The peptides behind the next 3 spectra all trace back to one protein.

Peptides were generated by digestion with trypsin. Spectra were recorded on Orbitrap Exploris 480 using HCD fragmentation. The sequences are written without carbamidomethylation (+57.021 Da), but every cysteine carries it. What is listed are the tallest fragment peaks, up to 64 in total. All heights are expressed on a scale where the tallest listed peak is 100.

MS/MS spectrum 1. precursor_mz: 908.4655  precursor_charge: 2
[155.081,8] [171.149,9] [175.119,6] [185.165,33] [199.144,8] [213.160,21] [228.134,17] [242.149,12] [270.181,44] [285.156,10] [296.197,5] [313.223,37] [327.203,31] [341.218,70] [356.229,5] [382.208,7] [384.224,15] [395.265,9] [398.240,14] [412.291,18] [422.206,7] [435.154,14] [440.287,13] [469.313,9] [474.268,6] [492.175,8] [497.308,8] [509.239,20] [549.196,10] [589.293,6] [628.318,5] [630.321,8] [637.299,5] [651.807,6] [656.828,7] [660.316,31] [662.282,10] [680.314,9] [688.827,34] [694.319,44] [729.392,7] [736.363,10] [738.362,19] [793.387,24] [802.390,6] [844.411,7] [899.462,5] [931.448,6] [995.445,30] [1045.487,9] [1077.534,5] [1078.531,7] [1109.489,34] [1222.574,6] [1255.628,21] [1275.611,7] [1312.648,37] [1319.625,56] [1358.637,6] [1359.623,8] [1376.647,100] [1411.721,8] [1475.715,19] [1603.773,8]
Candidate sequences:
* VLGAVGPLNSDVGQSM[+15.9949]QK, high
Annotated peaks: 1376.647 -> y(13); 341.218 -> b(4); 1319.625 -> y(12); 270.181 -> b(3); 694.319 -> y(6); 1312.648 -> y(13)-64; 313.223 -> a(4); 688.827 -> y(13)^2; 1109.489 -> y(10); 185.165 -> a(2); 660.316 -> y(12)^2; 995.445 -> y(9); 793.387 -> y(7); 213.160 -> b(2); 1255.628 -> y(12)-64; 509.239 -> y(4); 1475.715 -> y(14); 738.362 -> y(14)^2; 412.291 -> a(5); 228.134 -> LN internal; 440.287 -> b(5); 242.149 -> LGA internal; 285.156 -> VGQ internal; 1045.487 -> y(10)-64; 680.314 -> y(13)-17^2; 469.313 -> a(6); 630.321 -> y(6)-64; 1603.773 -> y(16); 1359.623 -> y(13)-17; 155.081 -> GP internal; 1411.721 -> y(14)-64; 497.308 -> b(6); 844.411 -> y(8)-64; 382.208 -> GPLN internal; 729.392 -> y(7)-64; 422.206 -> y(3); 656.828 -> y(13)-64^2; 931.448 -> y(9)-64; 651.807 -> y(12)-17^2; 1222.574 -> y(11); 1358.637 -> y(13)-18; 802.390 -> y(16)^2; 899.462 -> precursor-18^2; 637.299 -> y(5); 628.318 -> y(12)-64^2

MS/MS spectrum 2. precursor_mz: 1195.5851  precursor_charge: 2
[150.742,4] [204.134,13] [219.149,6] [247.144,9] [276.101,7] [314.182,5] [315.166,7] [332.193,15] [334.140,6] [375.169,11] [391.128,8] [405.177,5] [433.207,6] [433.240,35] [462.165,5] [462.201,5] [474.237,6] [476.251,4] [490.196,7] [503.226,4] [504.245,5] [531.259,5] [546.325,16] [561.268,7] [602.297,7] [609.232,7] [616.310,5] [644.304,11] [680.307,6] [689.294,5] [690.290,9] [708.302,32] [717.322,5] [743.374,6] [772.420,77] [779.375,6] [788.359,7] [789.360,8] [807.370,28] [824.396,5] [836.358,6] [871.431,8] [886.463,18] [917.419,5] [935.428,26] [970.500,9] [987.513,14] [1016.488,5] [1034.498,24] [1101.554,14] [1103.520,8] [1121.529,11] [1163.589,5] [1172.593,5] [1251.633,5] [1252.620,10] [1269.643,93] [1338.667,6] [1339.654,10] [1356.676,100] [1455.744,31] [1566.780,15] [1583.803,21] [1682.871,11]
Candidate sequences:
* VFADAGM[+15.9949]VQVSPANTNPELTQGK, high
Annotated peaks: 1356.676 -> y(13); 1269.643 -> y(12); 772.420 -> y(7); 433.240 -> y(4); 708.302 -> b(7); 1455.744 -> y(14); 807.370 -> b(8); 935.428 -> b(9); 1034.498 -> b(10); 1583.803 -> y(15); 886.463 -> y(8); 546.325 -> y(5); 1566.780 -> y(15)-17; 332.193 -> y(3); 1101.554 -> y(10); 987.513 -> y(9); 204.134 -> y(2); 375.169 -> M[+15.9949]VQ internal; 644.304 -> b(7)-64; 1121.529 -> b(11); 1682.871 -> y(16); 1252.620 -> y(12)-17; 1339.654 -> y(13)-17; 247.144 -> b(2); 970.500 -> b(10)-64; 690.290 -> b(7)-18; 391.128 -> DAGM[+15.9949] internal; 1103.520 -> b(11)-18; 789.360 -> b(8)-18; 871.431 -> b(9)-64; 276.101 -> AGM[+15.9949] internal; 561.268 -> b(6); 315.166 -> y(3)-17; 779.375 -> a(8); 219.149 -> a(2); 334.140 -> FAD internal; 743.374 -> b(8)-64; 680.307 -> a(7); 1338.667 -> y(13)-18; 474.237 -> M[+15.9949]VQV internal; 433.207 -> b(4); 405.177 -> FADA internal; 504.245 -> b(5); 1172.593 -> y(11); 1251.633 -> y(12)-18; 314.182 -> y(3)-18; 1016.488 -> b(10)-18; 917.419 -> b(9)-18; 1163.589 -> precursor-64^2; 476.251 -> a(5)

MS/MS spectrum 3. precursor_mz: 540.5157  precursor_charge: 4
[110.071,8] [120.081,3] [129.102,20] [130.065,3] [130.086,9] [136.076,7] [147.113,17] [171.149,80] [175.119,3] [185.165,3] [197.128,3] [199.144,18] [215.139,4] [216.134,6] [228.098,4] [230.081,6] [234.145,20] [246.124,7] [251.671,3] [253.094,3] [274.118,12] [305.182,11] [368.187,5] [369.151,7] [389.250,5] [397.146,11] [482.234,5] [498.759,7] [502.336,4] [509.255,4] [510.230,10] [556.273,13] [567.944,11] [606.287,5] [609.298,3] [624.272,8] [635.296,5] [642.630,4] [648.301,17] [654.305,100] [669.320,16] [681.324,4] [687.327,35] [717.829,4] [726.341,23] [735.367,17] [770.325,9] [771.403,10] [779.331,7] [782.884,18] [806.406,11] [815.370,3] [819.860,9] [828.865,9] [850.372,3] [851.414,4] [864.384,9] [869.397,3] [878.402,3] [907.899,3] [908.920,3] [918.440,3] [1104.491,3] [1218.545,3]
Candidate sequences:
* VVGSDHINPEDRDFSSVASK, high
Annotated peaks: 654.305 -> y(18)^3; 171.149 -> a(2); 687.327 -> y(19)^3; 726.341 -> y(13)^2; 129.102 -> y(1)-18; 234.145 -> y(2); 199.144 -> b(2); 782.884 -> y(14)^2; 147.113 -> y(1); 669.320 -> y(12)^2; 556.273 -> y(10)^2; 567.944 -> y(15)^3; 397.146 -> GSDH internal; 305.182 -> y(3); 130.086 -> y(1)-17; 110.071 -> Imm-H; 498.759 -> y(9)^2; 216.134 -> y(2)-18; 606.287 -> y(16)^3; 635.296 -> y(17)^3; 851.414 -> y(15)^2; 717.829 -> b(13)^2; 908.920 -> y(16)^2; 120.081 -> Imm-F; 253.094 -> DH internal; 878.402 -> b(16)^2; 869.397 -> b(16)-18^2

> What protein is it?
Branched-chain amino acid ABC transporter substrate-binding protein (C0Q91_25565, A0A2A2UM29, Streptomyces albidoflavus).

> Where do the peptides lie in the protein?
VLGAVGPLNSDVGQSMQK (110-127), VFADAGMVQVSPANTNPELTQGK (128-150), VVGSDHINPEDRDFSSVASK (219-238).

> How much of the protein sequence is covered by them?
Covered: 61 of 414 residues = 15%.